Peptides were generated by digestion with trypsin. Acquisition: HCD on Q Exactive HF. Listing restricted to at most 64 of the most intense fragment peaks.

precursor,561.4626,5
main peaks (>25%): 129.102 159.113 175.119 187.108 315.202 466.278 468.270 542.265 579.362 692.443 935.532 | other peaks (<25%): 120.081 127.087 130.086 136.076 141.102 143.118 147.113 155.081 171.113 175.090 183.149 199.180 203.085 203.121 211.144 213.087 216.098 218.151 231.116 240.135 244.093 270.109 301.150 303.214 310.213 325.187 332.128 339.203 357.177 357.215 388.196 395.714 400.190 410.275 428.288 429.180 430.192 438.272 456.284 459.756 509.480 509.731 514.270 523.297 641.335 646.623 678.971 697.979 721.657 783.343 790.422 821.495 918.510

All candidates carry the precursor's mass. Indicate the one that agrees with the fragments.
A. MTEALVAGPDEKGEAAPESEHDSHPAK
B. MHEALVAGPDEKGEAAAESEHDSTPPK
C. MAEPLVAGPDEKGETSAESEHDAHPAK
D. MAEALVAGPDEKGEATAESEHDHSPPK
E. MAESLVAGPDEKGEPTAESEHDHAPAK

(C)

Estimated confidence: very high
Annotation: 129.102: y1-H2O | 130.086: y1-NH3 | 147.113: y1 | 175.090: a2 | 203.085: b2 | 218.151: y2 | 270.109: internal GPD | 310.213: internal PLV | 315.202: y3 | 325.187: internal VAGP | 332.128: b3 | 388.196: y7++ | 429.180: b4 | 430.192: internal DEKG | 438.272: internal PLVAG | 514.270: a5 | 523.297: y5 | 542.265: b5 | 641.335: b6 | 646.623: y18+++ | 678.971: y19+++ | 697.979: y20+++ | 721.657: y21+++ | 783.343: y15++